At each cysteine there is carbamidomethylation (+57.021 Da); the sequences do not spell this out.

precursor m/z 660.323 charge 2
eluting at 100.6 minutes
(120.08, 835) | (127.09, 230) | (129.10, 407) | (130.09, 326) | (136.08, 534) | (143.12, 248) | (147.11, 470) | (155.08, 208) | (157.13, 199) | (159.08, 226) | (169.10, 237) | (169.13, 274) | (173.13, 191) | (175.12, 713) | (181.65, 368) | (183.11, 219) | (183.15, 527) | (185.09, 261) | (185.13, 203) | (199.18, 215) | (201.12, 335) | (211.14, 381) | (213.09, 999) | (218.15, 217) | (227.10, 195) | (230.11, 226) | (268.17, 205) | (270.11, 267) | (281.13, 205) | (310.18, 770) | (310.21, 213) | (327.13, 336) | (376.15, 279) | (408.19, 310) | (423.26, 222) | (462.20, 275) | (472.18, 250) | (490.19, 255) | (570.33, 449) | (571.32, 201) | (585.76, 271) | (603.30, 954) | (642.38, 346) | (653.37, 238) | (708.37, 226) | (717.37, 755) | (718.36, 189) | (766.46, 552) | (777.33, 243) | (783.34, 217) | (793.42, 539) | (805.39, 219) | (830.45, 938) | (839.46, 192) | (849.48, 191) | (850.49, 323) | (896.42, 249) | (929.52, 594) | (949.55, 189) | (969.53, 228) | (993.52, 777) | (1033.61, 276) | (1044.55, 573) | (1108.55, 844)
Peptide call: GGPDYLM[+15.9949]FLYK (almost certain, 99%)
Mods: oxidation on M7; Chemical formula: C63H90N12O17S; Matched intensity: 51%; Bond coverage: 9 of 10; Organism: Mycobacterium tuberculosis; Stretches of unproven order: none
Marked peaks: 147.11 y1 +K, 310.18 y2 +Y, 423.26 y3 +L, 570.33 y4 +F, 717.37 y5 +M[+15.9949], 830.45 y6 +L, 993.52 y7 +Y, 1108.55 y8 +D, 603.30 y9²⁺ +P, 327.13 b4, 490.19 b5 +Y, 129.10 y1-H2O, 130.09 y1-NH3, 653.37 y5-CH4SO, 766.46 y6-CH4SO, 929.52 y7-CH4SO, 1044.55 y8-CH4SO, 472.18 b5-H2O, 462.20 a5, 270.11 internal GPD, 376.15 internal PDY, 783.34 internal PDYLM[+15.9949]F, 120.08 immonium F, 136.08 immonium Y

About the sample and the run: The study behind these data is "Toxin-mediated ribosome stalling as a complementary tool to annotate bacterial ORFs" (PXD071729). The sample was obtained from Mycobacterium tuberculosis H37Rv. The protease here was trypsin. Instrument used: Orbitrap Eclipse.